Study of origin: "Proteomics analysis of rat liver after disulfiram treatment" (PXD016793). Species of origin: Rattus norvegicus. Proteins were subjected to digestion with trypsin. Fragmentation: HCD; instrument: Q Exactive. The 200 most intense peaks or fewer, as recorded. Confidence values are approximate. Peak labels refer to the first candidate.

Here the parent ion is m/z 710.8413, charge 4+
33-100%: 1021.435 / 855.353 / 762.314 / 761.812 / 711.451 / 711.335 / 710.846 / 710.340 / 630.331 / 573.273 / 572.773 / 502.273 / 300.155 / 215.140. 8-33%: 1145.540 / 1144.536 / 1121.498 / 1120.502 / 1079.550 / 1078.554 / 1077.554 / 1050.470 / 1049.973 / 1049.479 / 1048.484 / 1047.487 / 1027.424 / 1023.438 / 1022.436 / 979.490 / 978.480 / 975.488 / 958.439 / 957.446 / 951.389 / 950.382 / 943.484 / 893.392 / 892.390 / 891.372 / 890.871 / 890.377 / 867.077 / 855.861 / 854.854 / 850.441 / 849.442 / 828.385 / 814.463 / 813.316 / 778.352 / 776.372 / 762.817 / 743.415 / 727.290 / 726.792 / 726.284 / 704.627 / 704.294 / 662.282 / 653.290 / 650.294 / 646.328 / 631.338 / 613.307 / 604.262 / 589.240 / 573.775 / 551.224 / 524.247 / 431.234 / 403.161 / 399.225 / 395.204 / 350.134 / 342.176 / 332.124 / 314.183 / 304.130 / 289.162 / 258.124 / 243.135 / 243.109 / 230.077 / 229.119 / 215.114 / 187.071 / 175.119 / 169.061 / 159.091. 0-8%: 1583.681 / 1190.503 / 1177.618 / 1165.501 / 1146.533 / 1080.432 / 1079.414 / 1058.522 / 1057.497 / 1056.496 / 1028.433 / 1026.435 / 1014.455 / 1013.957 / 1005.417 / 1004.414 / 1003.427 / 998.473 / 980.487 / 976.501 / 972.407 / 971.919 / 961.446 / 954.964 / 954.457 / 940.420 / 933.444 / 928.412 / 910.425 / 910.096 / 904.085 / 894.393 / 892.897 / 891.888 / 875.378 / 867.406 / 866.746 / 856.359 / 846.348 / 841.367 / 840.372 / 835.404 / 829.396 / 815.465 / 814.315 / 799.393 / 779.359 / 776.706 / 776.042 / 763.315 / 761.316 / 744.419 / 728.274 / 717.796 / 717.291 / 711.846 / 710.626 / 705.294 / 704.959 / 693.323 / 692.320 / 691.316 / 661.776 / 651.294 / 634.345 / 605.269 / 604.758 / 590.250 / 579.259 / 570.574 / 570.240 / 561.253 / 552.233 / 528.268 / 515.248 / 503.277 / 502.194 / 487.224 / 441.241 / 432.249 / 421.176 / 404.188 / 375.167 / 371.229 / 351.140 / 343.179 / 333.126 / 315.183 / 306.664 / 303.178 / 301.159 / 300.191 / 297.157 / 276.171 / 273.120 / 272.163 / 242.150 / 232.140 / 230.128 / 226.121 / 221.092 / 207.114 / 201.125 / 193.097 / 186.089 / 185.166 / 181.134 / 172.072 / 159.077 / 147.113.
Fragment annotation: 175.119 y1 +R, 303.178 y2 +Q, 431.234 y3 +Q, 502.273 y4 +A, 630.331 y5 +Q, 743.415 y6 +I, 1058.522 y9 +DEA, 954.457 y17++, 776.042 y21+++, 866.746 y24+++ +GQS, 243.135 b2 +LE, 300.155 b3 +G, 515.248 b5 +QS, 933.444 b9, 1013.957 b19++, 613.307 y5-NH3, 1057.497 y19-H2O++, 940.420 b18-H2O++, 215.140 a2, 272.163 a3, 710.846 precursor++++, 273.120 int(GQS), 301.159 b3 13C, 503.277 y4 13C, 631.338 y5 13C, 744.419 y6 13C, 776.372 y21+++ 13C, 776.706 y21+++ 13C2, 867.077 y24+++ 13C, 867.406 y24+++ 13C2, 954.964 y17++ 13C, 1014.455 b19++ 13C
Putative peptide: LEGQSPPHSPPKGPEEDDEAIQAQQR - strong, 90%
PTMs: none
Elemental formula: C119H186N36O45
Intensity explained: 19%
Measured neutral mass: 2839.336 Da
Residues whose order the peaks leave open: L1-E2, Q4-S5, P6-S9, P10-D17, D18-E19
Likely also present: ADIVENQVM(+15.99)DNR [z=2] - 187.071 b2, 289.162 y2, 399.225 b4, 404.188 y3, 528.268 b5, 551.224 y4, 650.294 y5, 778.352 y6, 892.390 y7, 1021.435 y8, 1120.502 y9